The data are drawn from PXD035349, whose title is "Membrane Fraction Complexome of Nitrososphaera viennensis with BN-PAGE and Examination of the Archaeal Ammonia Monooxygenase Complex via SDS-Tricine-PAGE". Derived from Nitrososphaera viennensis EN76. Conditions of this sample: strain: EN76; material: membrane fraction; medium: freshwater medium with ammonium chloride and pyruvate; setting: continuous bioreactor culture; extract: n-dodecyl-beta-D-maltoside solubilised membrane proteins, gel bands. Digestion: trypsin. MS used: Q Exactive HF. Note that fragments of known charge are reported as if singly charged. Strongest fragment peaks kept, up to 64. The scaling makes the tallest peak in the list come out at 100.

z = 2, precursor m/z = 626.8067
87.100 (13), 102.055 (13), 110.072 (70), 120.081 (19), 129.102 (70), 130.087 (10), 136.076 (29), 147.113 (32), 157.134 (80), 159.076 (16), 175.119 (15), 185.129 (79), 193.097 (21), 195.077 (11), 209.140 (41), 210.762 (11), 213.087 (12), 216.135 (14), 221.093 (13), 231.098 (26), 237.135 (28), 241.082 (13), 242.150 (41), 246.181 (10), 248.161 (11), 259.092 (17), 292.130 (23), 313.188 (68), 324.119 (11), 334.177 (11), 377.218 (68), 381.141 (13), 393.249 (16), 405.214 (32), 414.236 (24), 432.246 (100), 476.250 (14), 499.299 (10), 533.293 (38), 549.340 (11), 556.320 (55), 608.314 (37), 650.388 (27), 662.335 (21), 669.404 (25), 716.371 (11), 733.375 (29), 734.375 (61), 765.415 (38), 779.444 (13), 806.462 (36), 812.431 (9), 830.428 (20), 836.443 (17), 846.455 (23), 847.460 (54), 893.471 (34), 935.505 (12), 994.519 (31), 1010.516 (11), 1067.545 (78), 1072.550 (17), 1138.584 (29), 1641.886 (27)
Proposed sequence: EETGADTGVFVK
ID confidence: confident
Close rivals: none found
Modifications: none
Molecular formula: C54H85N13O21
Calculated mass: 1251.5983 Da
Precursor error: +0.4 ppm
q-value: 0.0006
Protein match: Uncharacterized protein (NVIE_016740, A0A060HS03)
Precursor neutral mass: 1251.599 Da
Specificity: one end was not made by the enzyme
Order not fixed by the main ion series: G4-A5, G8-V9
Fragment matches: 129.102 is y1-H2O, 765.415 is y7, 893.471 is y9, 147.113 is y1, 994.519 is y10, 650.388 is y6, 231.098 is a2, 120.081 is immonium F, 259.092 is b2, 393.249 is y3, 241.082 is b2-H2O, 102.055 is a1, 549.340 is y5, 130.087 is y1-NH3, 246.181 is y2